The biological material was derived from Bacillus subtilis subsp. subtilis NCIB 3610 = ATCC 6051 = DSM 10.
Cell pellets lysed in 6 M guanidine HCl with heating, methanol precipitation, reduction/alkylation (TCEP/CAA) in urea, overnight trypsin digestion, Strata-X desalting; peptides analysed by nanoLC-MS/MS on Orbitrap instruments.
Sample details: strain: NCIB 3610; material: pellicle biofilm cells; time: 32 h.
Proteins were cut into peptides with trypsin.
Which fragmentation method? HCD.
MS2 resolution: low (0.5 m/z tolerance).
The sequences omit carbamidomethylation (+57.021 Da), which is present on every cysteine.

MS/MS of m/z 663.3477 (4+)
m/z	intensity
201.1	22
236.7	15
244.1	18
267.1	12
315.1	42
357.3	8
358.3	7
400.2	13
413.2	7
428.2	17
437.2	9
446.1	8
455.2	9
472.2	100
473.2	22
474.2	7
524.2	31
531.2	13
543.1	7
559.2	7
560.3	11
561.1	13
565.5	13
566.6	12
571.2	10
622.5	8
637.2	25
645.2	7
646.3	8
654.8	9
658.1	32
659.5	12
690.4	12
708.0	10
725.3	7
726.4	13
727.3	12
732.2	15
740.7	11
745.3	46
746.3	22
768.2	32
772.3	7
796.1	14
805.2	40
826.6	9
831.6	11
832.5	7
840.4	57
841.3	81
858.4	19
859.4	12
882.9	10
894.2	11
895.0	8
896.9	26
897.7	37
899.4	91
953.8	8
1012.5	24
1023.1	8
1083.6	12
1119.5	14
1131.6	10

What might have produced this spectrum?
HELYDNPLHPYTQALLSSVPVTR, probability 99%

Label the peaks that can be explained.
- y(4)++, 236.7
- b(2), 267.1
- y(4)-NH3, 455.2
- y(4), 472.2
- y(4) isotope, 473.2
- b(4), 543.1
- b(9)++, 560.3
- y(5), 571.2
- b(5), 658.1
- b(11)++, 690.4
- b(12)++, 740.7
- y(7), 745.3
- y(7) isotope, 746.3
- b(6), 772.3
- b(13)++, 805.2
- b(14)++, 840.4
- y(8), 858.4
- y(8) isotope, 859.4
- b(15)++, 896.9
- b(9), 1119.5

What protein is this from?
Oligopeptide transport ATP-binding protein AppF (appF, P42065), residues 246 to 268.

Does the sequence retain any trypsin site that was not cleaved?
No site was missed.